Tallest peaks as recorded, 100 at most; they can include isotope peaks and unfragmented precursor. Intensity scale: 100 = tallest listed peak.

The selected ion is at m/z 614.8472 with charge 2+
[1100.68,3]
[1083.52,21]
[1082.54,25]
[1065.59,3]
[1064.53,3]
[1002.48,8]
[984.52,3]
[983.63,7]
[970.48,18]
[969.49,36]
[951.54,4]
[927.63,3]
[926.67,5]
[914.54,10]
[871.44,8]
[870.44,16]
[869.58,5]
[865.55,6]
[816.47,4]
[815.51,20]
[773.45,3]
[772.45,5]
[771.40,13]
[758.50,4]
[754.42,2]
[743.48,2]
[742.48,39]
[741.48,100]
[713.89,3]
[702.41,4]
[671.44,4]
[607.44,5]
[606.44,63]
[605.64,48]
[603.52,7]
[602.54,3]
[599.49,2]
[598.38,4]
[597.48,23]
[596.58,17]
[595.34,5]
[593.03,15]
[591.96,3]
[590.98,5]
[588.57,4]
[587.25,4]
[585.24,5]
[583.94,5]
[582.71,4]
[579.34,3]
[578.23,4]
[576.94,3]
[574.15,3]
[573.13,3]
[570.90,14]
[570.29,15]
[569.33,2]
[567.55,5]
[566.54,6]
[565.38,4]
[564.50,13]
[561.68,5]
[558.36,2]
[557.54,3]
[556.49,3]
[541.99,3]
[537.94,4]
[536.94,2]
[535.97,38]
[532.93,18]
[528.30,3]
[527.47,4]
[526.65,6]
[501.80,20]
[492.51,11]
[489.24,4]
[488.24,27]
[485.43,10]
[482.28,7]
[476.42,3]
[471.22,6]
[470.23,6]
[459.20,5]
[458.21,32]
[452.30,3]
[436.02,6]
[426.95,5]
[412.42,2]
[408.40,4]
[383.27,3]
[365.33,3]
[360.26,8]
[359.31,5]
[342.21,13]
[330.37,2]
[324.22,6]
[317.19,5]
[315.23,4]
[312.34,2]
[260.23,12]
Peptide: TGSGGKPGEVVIK, 0.99
PTMs: none
Chemical formula: C53H93N15O18
Precursor mass error: -2.0 ppm
Backbone bonds with an ion: 11 of 12
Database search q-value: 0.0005
Order taken from the database: G8-E9
Explained peaks:
- 260.23: y2
- 359.31: y3
- 458.21: y4
- 741.48: y7
- 869.58: y8
- 926.67: y9
- 983.63: y10
- 492.51: y10 2+
- 535.97: y11 2+
- 564.50: y12 2+
- 488.24: b6
- 585.24: b7
- 771.40: b9
- 870.44: b10
- 969.49: b11
- 485.43: b11 2+
- 1082.54: b12
- 569.33: y5-H2O
- 570.29: y5-NH3
- 470.23: b6-H2O
- 471.22: b6-NH3
- 754.42: b9-NH3
- 951.54: b11-H2O
- 1064.53: b12-H2O
- 342.21: y3-NH3 or b5-H2O
- 605.64: prec-H2O 2+
- 459.20: y4 isotope
- 489.24: b6 isotope
- 742.48: y7 isotope
- 772.45: b9 isotope
- 871.44: b10 isotope
- 927.63: y9 isotope
- 970.48: b11 isotope
- 984.52: y10 isotope
- 1083.52: b12 isotope

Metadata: The biological source of the sample is Magallana gigas. Recorded for this sample: material: gill mitochondria; extract: phosphoprotein-enriched mitochondrial proteins. Enzymatic digestion was performed using trypsin. Acquired with CID fragmentation. Fragment masses are of low resolution, good to about 0.5 m/z.